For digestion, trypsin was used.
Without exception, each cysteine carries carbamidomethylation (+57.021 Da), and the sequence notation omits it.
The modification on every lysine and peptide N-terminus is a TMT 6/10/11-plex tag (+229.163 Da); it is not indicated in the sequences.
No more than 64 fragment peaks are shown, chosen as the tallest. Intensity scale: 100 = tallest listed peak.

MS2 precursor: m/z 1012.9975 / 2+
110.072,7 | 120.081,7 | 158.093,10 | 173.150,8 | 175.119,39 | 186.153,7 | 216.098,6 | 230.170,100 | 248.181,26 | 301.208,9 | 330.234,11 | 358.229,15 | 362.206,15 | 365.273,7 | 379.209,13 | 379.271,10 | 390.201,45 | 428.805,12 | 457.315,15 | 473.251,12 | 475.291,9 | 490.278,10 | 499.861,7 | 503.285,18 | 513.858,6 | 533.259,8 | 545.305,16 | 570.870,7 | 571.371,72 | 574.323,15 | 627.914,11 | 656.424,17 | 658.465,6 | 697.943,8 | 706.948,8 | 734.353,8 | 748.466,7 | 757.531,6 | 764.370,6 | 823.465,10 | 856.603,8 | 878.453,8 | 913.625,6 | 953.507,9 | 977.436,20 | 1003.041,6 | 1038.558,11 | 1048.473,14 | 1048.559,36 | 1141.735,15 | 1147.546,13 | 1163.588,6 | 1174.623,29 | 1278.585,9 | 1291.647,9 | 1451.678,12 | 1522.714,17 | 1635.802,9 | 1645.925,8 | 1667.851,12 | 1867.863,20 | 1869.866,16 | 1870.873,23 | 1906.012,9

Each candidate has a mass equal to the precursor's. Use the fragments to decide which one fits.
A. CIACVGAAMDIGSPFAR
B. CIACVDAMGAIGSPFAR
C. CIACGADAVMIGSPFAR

C (CIACGADAVMIGSPFAR).

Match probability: 99%
Peak annotations: 175.12 [y1]; 490.28 [y4]; 878.45 [y8]; 1048.56 [y10]; 1163.59 [y11]; 1291.65 [y13]; 1451.68 [y14]; 1522.71 [y15]; 1635.80 [y16]; 390.20 [b1]; 503.29 [b2]; 574.32 [b3]; 734.35 [b4]; 977.44 [b7]; 1048.47 [b8]; 1147.55 [b9]; 1278.59 [b10]; 158.09 [y1-17]; 473.25 [y4-17]; 362.21 [a1]; 475.29 [a2]; 120.08 [imm(F)]; 230.17 [tag ion]
Further peaks fit a co-eluting peptide: AKVVGIDLGTTNSCVAVMEGGKPTVIANAEGFR, charge 4, m/z 1013.06; its peaks: 379.21 [y3]; 658.47 [b2]; 757.53 [b3]; 764.37 [y7]; 856.60 [b4]; 913.63 [b5]; 1141.74 [b7]; 1174.62 [y11]; 1645.93 [y14]; 1906.01 [y16]